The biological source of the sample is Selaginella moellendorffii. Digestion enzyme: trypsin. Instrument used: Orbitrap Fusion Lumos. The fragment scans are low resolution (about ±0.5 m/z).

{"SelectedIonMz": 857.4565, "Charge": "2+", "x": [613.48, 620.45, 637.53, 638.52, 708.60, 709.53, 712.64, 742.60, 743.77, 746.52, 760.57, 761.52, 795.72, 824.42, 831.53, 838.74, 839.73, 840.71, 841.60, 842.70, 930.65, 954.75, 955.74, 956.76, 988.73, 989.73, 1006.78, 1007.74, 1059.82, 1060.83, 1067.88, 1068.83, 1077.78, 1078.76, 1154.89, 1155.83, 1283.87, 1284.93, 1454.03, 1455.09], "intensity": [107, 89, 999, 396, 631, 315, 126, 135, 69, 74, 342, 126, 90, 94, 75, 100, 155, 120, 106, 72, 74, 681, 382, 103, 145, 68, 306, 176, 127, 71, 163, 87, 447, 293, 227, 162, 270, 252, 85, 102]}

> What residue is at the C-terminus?
Arginine, written R.

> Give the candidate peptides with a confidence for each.
LM[Oxidation]AVESLVFAPFFAR
Assignment confidence: confident

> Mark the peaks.
620.45 y5-NH3 | 637.53 y5 | 638.52 y5 isotope | 708.60 y6 | 709.53 y6 isotope | 742.60 b7-H2O | 743.77 b7-H2O isotope | 760.57 b7 | 761.52 b7 isotope | 831.53 a8 | 954.75 y8 | 955.74 y8 isotope | 988.73 b9-H2O | 1006.78 b9 | 1007.74 b9 isotope | 1059.82 b10-H2O | 1060.83 b10-H2O isotope | 1067.88 y9 | 1068.83 y9 isotope | 1077.78 b10 | 1078.76 b10 isotope | 1154.89 y10 | 1155.83 y10 isotope | 1283.87 y11 | 1284.93 y11 isotope | 1454.03 y13

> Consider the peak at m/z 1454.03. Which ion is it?
Peak m/z 1454.03 -> y13: the last 13 residues (AVESLVFAPFFAR), charge 1+.

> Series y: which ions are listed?
y5, y6, y8, y9, y10, y11 and y13.

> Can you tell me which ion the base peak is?
The identity of the m/z 637.53 peak is y5: the last 5 residues (PFFAR), charge 1+.

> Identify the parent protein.
H(+)-exporting diphosphatase (SELMODRAFT_270614, D8R7C6), residues 739 to 753; the same sequence is also encoded elsewhere (other genes: 1).